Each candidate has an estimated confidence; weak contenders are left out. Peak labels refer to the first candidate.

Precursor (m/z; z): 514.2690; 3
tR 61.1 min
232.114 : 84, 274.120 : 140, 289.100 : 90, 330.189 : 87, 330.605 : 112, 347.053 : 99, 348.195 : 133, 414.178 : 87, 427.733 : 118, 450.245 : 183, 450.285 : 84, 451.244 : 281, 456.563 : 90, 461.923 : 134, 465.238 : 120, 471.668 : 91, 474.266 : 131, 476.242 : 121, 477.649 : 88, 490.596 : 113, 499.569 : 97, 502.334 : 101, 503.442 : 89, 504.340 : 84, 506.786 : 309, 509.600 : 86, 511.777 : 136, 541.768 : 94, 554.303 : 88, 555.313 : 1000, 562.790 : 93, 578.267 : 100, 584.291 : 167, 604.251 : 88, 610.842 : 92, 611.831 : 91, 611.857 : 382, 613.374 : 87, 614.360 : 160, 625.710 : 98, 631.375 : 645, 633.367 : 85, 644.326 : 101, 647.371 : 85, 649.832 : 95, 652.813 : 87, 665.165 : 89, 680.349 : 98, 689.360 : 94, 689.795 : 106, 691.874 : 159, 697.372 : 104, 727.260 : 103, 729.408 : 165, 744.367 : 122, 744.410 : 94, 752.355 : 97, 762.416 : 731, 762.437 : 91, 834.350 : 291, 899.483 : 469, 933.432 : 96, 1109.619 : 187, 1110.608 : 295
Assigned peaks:
ion	m/z
y9++	555.313
y6	762.416
y5	631.375
y7	899.483
y10++	611.857
y8++	506.786
y9	1109.619
y7++	450.245
y5-NH3	614.360
y11++	691.874
y12+++	490.596
y4	502.334
y6-H2O	744.410
b4-H2O	414.178
y5-H2O	613.374
Best candidate: ASC(+57.02)LPIHMETLLR, 0.99
Formula: C66H113N19O19S2 | Calculated mass: 1539.7902 Da | Precursor error: -3.2 ppm | Cleavages seen: 9 of 12 | Residues whose order the peaks leave open: T10-R13

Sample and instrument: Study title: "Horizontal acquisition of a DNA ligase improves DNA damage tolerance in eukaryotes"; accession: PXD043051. The specimen is from Adineta vaga. Sample conditions: material: whole animal soluble protein extract. Proteins were subjected to digestion with trypsin. Measured on timsTOF Pro.